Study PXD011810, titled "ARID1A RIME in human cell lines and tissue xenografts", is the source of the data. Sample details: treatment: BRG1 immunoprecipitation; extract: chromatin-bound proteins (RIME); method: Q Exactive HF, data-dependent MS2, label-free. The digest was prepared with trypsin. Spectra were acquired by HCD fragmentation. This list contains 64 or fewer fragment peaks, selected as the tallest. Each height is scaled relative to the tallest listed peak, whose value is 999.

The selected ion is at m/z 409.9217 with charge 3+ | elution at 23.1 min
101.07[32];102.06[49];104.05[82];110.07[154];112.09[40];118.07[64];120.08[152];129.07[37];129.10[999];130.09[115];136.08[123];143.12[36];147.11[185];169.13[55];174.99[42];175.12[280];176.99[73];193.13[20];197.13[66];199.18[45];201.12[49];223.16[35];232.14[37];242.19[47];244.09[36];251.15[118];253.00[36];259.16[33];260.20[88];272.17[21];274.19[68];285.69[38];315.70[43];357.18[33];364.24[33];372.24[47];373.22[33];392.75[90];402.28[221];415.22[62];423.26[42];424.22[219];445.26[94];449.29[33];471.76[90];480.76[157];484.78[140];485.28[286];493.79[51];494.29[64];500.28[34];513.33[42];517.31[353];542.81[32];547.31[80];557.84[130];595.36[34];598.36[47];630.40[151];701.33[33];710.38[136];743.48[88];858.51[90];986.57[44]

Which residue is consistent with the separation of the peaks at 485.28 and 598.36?
The spacing comes out at 113.08. That corresponds to leucine or isoleucine (L/I), residue mass 113.08.

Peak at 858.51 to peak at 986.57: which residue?
The separation is 128.06, consistent with glutamine (Q) at residue mass 128.06.

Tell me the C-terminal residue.
Arginine, R.

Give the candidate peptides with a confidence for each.
LKQDLLDKVR
Match confidence: 0.99
Not ruled out: nothing close

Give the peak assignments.
101.07: imm(Q)
112.09: imm(R-NH3)
175.12: y1
193.13: y3-NH3^2+
242.19: b2
259.16: y4^2+
274.19: y2
315.70: y5^2+
357.18: internal QDL
372.24: y6^2+
402.28: y3
484.78: y8-H2O^2+
485.28: b4
493.79: y8^2+
494.29: y8^2+ iso1
500.28: y4-NH3
517.31: y4
557.84: y9^2+
598.36: b5
630.40: y5
743.48: y6
858.51: y7
986.57: y8

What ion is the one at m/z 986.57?
Peak at m/z 986.57, assigned y8: the last 8 residues (QDLLDKVR), charge 1+.